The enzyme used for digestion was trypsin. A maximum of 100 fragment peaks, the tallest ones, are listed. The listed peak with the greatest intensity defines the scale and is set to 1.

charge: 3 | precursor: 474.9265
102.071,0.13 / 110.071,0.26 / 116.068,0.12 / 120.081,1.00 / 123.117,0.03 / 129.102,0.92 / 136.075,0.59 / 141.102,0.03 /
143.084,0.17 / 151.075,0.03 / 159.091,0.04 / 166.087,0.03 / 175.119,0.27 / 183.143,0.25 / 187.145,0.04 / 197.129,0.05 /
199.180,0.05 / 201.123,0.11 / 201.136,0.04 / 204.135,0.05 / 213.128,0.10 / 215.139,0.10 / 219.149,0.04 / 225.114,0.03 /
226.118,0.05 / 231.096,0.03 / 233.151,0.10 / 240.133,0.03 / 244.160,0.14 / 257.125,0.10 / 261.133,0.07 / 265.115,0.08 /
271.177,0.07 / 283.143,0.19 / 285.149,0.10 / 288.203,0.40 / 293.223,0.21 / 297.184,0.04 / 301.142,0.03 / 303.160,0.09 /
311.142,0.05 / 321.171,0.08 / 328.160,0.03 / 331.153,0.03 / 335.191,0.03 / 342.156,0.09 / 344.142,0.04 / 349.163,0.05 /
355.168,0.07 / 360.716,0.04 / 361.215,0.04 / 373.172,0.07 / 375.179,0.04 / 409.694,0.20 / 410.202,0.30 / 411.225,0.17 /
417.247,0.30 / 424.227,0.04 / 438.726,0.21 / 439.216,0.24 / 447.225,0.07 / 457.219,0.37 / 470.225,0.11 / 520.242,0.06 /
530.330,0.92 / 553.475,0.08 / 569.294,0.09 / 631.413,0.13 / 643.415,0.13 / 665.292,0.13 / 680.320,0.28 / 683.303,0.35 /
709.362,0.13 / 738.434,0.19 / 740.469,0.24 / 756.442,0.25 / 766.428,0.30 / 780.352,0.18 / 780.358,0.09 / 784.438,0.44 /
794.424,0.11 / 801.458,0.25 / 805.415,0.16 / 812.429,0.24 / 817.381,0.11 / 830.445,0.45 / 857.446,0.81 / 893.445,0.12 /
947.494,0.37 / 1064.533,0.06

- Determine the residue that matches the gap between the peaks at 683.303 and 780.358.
  Observed 97.055, residue mass 97.053, matched to proline (P).

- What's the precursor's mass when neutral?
  That works out to 1421.758 Da: (m/z − 1.00728) × 3.

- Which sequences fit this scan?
  YFKEDPLLEIR, probability 99%

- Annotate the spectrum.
  immonium F = 120.081, immonium Y = 136.075, y1 = 175.119, y2-NH3 = 271.177, a2 = 283.143, y2 = 288.203, b2 = 311.142, b5^2 = 342.156, KED internal = 373.172, y3 = 417.247, b7^2 = 447.225, KEDP internal = 470.225, FKED internal = 520.242, y4 = 530.330, y5 = 643.415, b5-H2O = 665.292, b5 = 683.303, y6 = 740.469, b6 = 780.358, b7 = 893.445

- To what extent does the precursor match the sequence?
  Compared with the calculated m/z (474.9258), the error amounts to +1.5 ppm.

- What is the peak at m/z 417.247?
  The peak at m/z 417.247 belongs to y3, i.e. the last 3 residues (EIR), charge 1+.

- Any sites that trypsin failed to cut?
  The number of missed sites is 1: after K3.